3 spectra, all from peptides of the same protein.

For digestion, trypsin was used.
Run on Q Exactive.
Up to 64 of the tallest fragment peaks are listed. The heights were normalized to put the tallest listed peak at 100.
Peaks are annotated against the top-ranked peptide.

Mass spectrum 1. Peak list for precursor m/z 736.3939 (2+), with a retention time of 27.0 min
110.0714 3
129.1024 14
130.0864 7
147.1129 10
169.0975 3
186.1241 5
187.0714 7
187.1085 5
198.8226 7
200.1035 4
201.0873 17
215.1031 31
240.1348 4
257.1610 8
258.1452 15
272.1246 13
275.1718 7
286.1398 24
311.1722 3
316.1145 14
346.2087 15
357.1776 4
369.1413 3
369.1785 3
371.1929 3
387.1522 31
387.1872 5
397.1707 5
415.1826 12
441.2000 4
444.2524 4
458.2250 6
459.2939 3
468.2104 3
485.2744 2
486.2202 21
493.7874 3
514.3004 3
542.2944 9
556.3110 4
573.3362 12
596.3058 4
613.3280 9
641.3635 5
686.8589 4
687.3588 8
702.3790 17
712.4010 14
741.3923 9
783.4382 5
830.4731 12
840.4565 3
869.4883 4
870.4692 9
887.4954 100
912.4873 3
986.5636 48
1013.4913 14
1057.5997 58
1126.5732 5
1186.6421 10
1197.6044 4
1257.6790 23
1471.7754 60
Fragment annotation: 147.1129 [y1 +K] | 275.1718 [y2 +Q] | 346.2087 [y3 +A] | 459.2939 [y4 +I] | 573.3362 [y5 +N] | 702.3790 [y6 +E] | 830.4731 [y7 +K] | 887.4954 [y8 +G] | 444.2524 [y8^2] | 986.5636 [y9 +V] | 493.7874 [y9^2] | 1057.5997 [y10 +A] | 1186.6421 [y11 +E] | 1257.6790 [y12 +A] | 686.8589 [y13^2 +D] | 215.1031 [b2 +VD] | 286.1398 [b3 +A] | 415.1826 [b4 +E] | 486.2202 [b5 +A] | 1013.4913 [b10] | 1126.5732 [b11 +I] | 1197.6044 [b12 +A] | 129.1024 [y1-H2O] | 130.0864 [y1-NH3] | 257.1610 [y2-H2O] | 556.3110 [y5-NH3] | 869.4883 [y8-H2O] | 870.4692 [y8-NH3] | 485.2744 [y9-NH3^2] | 397.1707 [b4-H2O] | 468.2104 [b5-H2O] | 187.1085 [a2] | 258.1452 [a3] | 387.1872 [a4] | 458.2250 [a5] | 1471.7754 [precursor] | 186.1241 [int(GK)] | 187.0714 [int(DA)] | 200.1035 [int(AQ)] | 201.0873 [int(AE)] | 272.1246 [int(AEA)] | 316.1145 [int(DAE)] | 357.1776 [int(ENI)] | 371.1929 [int(AEAV)] | 387.1522 [int(DAEA)]
Hits:
#1 VDAEAVGKENIAQK (high)

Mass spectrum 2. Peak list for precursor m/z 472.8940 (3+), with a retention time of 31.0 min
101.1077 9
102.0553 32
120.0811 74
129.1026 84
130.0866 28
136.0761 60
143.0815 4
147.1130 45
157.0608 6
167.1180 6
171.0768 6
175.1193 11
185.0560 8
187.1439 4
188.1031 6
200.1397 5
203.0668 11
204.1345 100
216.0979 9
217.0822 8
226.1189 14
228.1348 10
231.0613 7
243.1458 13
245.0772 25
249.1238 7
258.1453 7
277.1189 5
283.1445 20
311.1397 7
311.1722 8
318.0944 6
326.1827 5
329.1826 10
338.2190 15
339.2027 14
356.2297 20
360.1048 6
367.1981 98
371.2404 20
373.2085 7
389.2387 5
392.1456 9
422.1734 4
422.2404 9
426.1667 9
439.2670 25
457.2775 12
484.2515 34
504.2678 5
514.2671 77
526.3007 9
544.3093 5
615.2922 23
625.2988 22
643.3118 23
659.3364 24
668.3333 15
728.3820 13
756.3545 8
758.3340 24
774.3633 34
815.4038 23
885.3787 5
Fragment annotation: 147.1130 [y1 +K] | 204.1345 [y2 +G] | 367.1981 [y3 +Y] | 514.2671 [y4 +F] | 643.3118 [y5 +E] | 758.3340 [y6 +D] | 243.1458 [b2 +KN] | 356.2297 [b3 +L] | 457.2775 [b4 +T] | 544.3093 [b5 +S] | 659.3364 [b6 +D] | 774.3633 [b7 +D] | 129.1026 [y1-H2O] | 130.0866 [y1-NH3] | 249.1238 [y4-NH3^2] | 625.2988 [y5-H2O] | 226.1189 [b2-NH3] | 338.2190 [b3-H2O] | 339.2027 [b3-NH3] | 439.2670 [b4-H2O] | 526.3007 [b5-H2O] | 756.3545 [b7-H2O] | 101.1077 [a1] | 185.0560 [int(SD-H2O)] | 200.1397 [int(NL-CO)] | 203.0668 [int(SD)] | 217.0822 [int(DE-CO)] | 228.1348 [int(NL)] | 231.0613 [int(DD)] | 245.0772 [int(DE)] | 277.1189 [int(EF)] | 283.1445 [int(FY-CO)] | 311.1397 [int(FY)] | 318.0944 [int(SDD)] | 360.1048 [int(DDE)] | 392.1456 [int(DEF)] | 102.0553 [imm E] | 120.0811 [imm F] | 136.0761 [imm Y]
Hits:
#1 KNLTSDDEFYGK (high)
Probably co-isolated: NTLMPPDR, charge 2, m/z 472.24; its peaks: 175.1193 [y1] | 216.0979 [b2] | 329.1826 [b3] | 484.2515 [y4] | 615.2922 [y5] | 728.3820 [y6]

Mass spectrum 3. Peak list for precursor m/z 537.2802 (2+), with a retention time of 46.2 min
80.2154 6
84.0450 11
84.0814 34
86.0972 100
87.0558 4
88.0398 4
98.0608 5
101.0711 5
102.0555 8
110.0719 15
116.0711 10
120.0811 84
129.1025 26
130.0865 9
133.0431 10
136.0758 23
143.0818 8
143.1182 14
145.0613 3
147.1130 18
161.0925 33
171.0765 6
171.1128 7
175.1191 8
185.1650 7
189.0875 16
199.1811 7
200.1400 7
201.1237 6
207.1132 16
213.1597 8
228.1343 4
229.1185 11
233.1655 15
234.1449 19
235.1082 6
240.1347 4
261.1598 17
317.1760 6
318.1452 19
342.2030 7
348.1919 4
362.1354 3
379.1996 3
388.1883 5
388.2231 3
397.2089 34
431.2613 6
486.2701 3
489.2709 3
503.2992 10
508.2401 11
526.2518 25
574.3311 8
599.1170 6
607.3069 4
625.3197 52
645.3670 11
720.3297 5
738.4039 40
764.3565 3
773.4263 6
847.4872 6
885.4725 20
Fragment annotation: 147.1130 [y1 +K] | 234.1449 [y2 +S] | 397.2089 [y3 +Y] | 526.2518 [y4 +E] | 625.3197 [y5 +V] | 738.4039 [y6 +L] | 885.4725 [y7 +F] | 189.0875 [b2 +TS] | 129.1025 [y1-H2O] | 130.0865 [y1-NH3] | 379.1996 [y3-H2O] | 508.2401 [y4-H2O] | 607.3069 [y5-H2O] | 171.0765 [b2-H2O] | 318.1452 [b3-H2O] | 161.0925 [a2] | 185.1650 [int(LV-CO)] | 201.1237 [int(VE-CO)] | 207.1132 [int(SF-CO)] | 213.1597 [int(LV)] | 229.1185 [int(VE)] | 233.1655 [int(FL-CO)] | 235.1082 [int(SF)] | 261.1598 [int(FL)] | 342.2030 [int(LVE)] | 348.1919 [int(SFL)] | 489.2709 [int(FLVE)] | 84.0450 [imm E-H2O] | 84.0814 [imm K-NH3] | 86.0972 [imm L/I] | 102.0555 [imm E] | 120.0811 [imm F] | 136.0758 [imm Y]
Hits:
#1 TSFLVEYSK (high)

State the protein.
Outer membrane protein (FUT82_11225, A0A0B7GUJ8, Treponema phagedenis).

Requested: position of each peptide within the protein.
VDAEAVGKENIAQK (73-86), TSFLVEYSK (95-103), KNLTSDDEFYGK (114-125).

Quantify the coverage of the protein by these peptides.
Together they cover 35 out of 171 residues (20%).